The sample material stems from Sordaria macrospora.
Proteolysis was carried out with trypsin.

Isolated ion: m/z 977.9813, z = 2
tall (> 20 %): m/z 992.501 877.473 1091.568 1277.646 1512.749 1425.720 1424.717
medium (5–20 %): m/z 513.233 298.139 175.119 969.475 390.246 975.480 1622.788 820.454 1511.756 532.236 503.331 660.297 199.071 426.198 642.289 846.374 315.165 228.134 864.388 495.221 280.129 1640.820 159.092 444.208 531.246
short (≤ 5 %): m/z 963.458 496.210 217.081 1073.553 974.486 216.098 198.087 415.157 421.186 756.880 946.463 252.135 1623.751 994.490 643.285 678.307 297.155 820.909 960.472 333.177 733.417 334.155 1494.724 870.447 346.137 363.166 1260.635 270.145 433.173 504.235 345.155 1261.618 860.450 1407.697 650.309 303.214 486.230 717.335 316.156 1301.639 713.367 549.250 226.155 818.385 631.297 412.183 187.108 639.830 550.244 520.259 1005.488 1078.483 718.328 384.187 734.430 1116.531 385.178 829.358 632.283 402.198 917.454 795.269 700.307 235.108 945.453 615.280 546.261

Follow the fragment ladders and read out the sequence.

Precursor m/z 977.9813 at 2+ works out to 1953.948 Da neutral mass.

We read the y series from the C-terminus, starting from water plus a proton (19.018):
y1 175.119: +156.101 = R
y2 303.214: +128.095 = K
y3 390.246: +87.032 = S
y4 503.331: +113.085 = L/I
y6 733.417: +230.086 = perhaps E + T (order unknown)
y7 820.454: +87.037 = S
y8 877.473: +57.019 = G
y9 992.501: +115.028 = a gap consistent with D
y10 1091.568: +99.067 = V
y11 1277.646: +186.078 = W
y12 1424.717: +147.071 = F
y13 1511.756: +87.039 = S
Spacing between the final y ion and MH+: 443.20 = an open gap

b ions in order from the N-terminus, measured from a proton (1.007):
b2 217.081: +216.074 = perhaps D + T, or E + S (order unknown)
b4 444.208: +227.127 = perhaps A + R, or L/I + N, or Q + V (order unknown)
b5 531.246: +87.038 = S
b6 678.307: +147.061 = F
b7 864.388: +186.081 = W
b8 963.458: +99.070 = V
b9 1078.483: +115.025 = a gap consistent with D

Combined: <216.074><227.127>SFWV<115.025>GS<230.086>LSKR. These steps give only the mass of each gap. I and L are not distinguished.

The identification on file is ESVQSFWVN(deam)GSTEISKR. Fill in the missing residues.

- ES: calculated 216.075, observed 216.074
- VQ: calculated 227.127, observed 227.127
- N(deam): calculated 115.027, observed 115.025
- TE: calculated 230.090, observed 230.086
Its calculated mass is 1953.943 Da, and the precursor gives 1953.948.

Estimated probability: 99%
Fragment annotation:
159.092  imm W
175.119  y1
187.108  internal SV
198.087  internal QS-H2O
199.071  b2-H2O
216.098  internal QS
217.081  b2
228.134  internal VQ
235.108  internal SF
297.155  internal SVQ-H2O
298.139  b3-H2O
303.214  y2
315.165  internal SVQ
334.155  internal FW
345.155  internal QSF-H2O
363.166  internal QSF
390.246  y3
402.198  internal SVQS
421.186  internal SFW
426.198  b4-H2O
444.208  b4
503.331  y4
513.233  b5-H2O
520.259  internal SFWV
531.246  b5
660.297  b6-H2O
678.307  b6
733.417  y6
820.454  y7
846.374  b7-H2O
860.450  y8-NH3
864.388  b7
877.473  y8
945.453  b8-H2O
963.458  b8
974.486  y9-H2O
975.480  y9-NH3
992.501  y9
1073.553  y10-H2O
1078.483  b9
1091.568  y10
1277.646  y11
1407.697  y12-NH3
1424.717  y12
1425.720  y12 iso1
1494.724  y13-NH3
1511.756  y13
1622.788  y14-NH3